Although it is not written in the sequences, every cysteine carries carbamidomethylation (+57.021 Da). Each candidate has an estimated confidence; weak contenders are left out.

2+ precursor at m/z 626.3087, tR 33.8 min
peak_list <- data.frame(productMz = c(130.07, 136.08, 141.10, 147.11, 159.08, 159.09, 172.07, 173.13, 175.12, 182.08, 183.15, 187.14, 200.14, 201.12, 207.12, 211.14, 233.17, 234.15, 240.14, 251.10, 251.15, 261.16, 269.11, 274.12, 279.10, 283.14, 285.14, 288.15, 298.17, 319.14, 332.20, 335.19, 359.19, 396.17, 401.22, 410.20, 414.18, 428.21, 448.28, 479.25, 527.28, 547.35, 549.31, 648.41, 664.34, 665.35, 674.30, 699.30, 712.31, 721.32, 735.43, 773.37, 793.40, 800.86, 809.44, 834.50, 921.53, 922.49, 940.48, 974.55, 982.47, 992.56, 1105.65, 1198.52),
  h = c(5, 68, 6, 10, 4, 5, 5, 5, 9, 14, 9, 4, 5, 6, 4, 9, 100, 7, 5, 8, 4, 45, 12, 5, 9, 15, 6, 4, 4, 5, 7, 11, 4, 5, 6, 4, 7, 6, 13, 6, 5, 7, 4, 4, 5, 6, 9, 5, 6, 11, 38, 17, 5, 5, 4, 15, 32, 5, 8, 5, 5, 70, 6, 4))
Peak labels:
- 182.08: y1 +Y
- 269.11: y2 +S
- 479.25: y4 +PI
- 285.14: b2 +HF
- 414.18: b3 +E
- 674.30: b5 +PY
- 773.37: b6 +V
- 251.10: y2-H2O
- 396.17: b3-H2O
- 136.08: Imm-Y
Putative peptide: HFEPYVPISY
Conf.: 85%
Elemental formula: C62H82N12O16 | Calculated mass: 1250.5972 Da | Matched intensity: 20% | Backbone bonds with an ion: 6 of 9 | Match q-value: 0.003 | Specificity: one end was not made by the enzyme | Order not fixed by the main ion series: H1-F2, P4-Y5, P7-I8

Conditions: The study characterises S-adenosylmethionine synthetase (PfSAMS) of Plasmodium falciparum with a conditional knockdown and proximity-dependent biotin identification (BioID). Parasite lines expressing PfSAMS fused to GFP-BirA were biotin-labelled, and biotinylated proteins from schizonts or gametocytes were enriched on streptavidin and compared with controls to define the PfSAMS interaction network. Experimental condition: organism: Plasmodium falciparum; strain: NF54; extract: streptavidin pull-down of biotinylated proteins; method: nanoLC-MS/MS Orbitrap Exploris 480 DDA positive mode. The sample was digested using trypsin. Fragmentation by HCD.